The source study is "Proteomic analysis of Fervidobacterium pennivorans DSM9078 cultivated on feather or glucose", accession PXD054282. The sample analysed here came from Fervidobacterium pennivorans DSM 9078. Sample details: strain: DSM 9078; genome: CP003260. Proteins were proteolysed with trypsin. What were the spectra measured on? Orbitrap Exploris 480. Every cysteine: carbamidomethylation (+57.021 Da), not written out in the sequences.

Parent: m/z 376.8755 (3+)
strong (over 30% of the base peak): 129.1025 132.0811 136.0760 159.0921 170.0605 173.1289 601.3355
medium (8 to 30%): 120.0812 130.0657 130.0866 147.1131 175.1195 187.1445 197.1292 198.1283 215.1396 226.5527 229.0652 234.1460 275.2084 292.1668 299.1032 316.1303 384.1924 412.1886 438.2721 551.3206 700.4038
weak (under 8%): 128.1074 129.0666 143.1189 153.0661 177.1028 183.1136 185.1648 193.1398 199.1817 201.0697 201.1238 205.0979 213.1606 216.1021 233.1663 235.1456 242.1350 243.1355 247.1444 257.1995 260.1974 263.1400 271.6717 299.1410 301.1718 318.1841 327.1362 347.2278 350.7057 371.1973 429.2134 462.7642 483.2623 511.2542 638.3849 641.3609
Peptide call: WEIVYYKK, probability 99%
PTMs: none
Molecular formula: C57H81N11O13
Precursor mass error: +2.8 ppm
Explained intensity: 45%
Bond coverage: 6 of 7
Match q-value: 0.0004
Protein: 5'-nucleotidase/2',3'-cyclic phosphodiesterase-like hydrolase (Ferpe_1001, H9UC67)
Position in protein: 577-584
Species: Fervidobacterium pennivorans
Neutral mass: 1127.605 Da
Cleavage: one end was not made by the enzyme
Ions assigned: 147.11 (y1 +K); 275.21 (y2 +K); 438.27 (y3 +Y); 601.34 (y4 +Y); 301.17 (y4^2+); 700.40 (y5 +V); 350.71 (y5^2+); 316.13 (b2 +WE); 429.21 (b3 +I); 129.10 (y1-18); 130.09 (y1-17); 257.20 (y2-18); 462.76 (y7-18^2+); 371.20 (p-17^3+); 136.08 (immonium Y); 159.09 (immonium W)